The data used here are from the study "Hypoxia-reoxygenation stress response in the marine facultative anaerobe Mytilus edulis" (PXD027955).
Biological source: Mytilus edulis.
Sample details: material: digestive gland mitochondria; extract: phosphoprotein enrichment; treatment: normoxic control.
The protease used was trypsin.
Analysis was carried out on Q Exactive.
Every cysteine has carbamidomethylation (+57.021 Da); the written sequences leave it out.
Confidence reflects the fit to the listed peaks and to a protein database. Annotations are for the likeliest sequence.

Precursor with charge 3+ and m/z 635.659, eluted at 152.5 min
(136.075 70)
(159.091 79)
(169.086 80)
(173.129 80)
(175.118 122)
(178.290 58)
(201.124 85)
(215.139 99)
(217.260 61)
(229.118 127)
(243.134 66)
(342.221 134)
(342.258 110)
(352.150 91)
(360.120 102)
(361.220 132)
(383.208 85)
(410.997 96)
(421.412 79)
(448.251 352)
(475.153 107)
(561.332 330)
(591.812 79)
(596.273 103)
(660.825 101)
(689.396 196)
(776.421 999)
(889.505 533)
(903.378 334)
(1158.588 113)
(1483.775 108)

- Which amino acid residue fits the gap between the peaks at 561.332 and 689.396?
  Taking the difference yields 128.064, in agreement with glutamine (Q), residue mass 128.059.

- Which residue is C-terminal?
  Arginine, written R.

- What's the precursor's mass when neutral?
  Neutral mass: 1903.955 Da; formula: (m/z − 1.00728) × 3.

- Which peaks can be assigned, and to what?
  175.12 is y1 +R, 361.22 is y3 +SV, 448.25 is y4 +S, 561.33 is y5 +L, 689.40 is y6 +Q, 776.42 is y7 +S, 889.51 is y8 +L, 903.38 is b8, 360.12 is b3-H2O, 475.15 is b4-H2O, 173.13 is int(LS-CO), 201.12 is int(LS), 215.14 is int(EL-CO), 243.13 is int(EL)

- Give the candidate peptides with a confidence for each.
  ETM[+15.9949]DPIAELLSQLSSVR, 0.99